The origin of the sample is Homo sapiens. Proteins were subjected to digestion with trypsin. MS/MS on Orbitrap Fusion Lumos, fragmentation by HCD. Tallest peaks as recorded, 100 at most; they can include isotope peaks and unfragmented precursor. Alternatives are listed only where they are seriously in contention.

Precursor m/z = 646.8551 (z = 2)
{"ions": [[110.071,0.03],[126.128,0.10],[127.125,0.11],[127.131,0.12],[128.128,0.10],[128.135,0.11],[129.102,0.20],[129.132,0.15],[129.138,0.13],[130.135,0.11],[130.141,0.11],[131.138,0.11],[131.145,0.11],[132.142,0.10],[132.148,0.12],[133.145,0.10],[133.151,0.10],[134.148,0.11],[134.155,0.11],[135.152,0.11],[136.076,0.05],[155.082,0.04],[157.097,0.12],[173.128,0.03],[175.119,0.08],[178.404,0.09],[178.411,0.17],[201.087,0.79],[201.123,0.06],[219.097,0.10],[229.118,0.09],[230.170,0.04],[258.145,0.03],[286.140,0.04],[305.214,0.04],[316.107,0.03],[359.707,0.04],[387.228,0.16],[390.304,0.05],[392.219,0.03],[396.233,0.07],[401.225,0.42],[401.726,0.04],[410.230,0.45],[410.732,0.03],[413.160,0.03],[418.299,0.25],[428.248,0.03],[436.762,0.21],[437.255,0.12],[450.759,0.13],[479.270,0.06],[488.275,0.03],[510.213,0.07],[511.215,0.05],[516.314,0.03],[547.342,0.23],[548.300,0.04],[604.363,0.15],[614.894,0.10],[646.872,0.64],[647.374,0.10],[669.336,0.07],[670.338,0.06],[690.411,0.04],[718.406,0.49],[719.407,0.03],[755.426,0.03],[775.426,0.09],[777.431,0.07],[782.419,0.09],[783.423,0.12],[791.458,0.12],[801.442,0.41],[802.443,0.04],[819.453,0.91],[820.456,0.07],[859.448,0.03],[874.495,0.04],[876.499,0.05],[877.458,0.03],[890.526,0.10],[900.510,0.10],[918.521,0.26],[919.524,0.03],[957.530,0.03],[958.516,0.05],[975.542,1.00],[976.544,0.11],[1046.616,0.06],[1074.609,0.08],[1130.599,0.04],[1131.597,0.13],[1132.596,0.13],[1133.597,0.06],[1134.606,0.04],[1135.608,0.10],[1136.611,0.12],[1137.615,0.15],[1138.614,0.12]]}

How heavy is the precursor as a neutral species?
1291.696 Da, from (m/z − 1.00728) × 2.

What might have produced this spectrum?
(+304.21)-LEGNTVGVEA (99%)

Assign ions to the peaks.
126.128	reporter
127.125	reporter
127.131	reporter
128.128	reporter
128.135	reporter
129.102	internal VG-CO
129.132	reporter
129.138	reporter
130.135	reporter
130.141	reporter
131.138	reporter
131.145	reporter
132.142	reporter
132.148	reporter
133.145	reporter
133.151	reporter
134.148	reporter
134.155	reporter
135.152	reporter
157.097	internal VG
173.128	internal TV-CO
201.087	y2-H2O
201.123	internal TV
219.097	y2
229.118	internal VE
258.145	internal TVG
286.140	internal GVE
305.214	whole tag
390.304	a1
418.299	b1
547.342	b2
604.363	b3
690.411	a4
718.406	b4
719.407	b4 iso1
791.458	a5
801.442	b5-H2O
802.443	b5-H2O iso1
819.453	b5
820.456	b5 iso1
890.526	a6
900.510	b6-H2O
918.521	b6
919.524	b6 iso1
957.530	b7-H2O
958.516	b7-NH3
975.542	b7
976.544	b7 iso1
1046.616	a8
1074.609	b8

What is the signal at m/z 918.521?
The ion observed at m/z 918.521 is b6. It represents the first 6 residues (LEGNTV), charge 1+.

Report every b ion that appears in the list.
b1, b2, b3, b4, b5, b6, b7 and b8.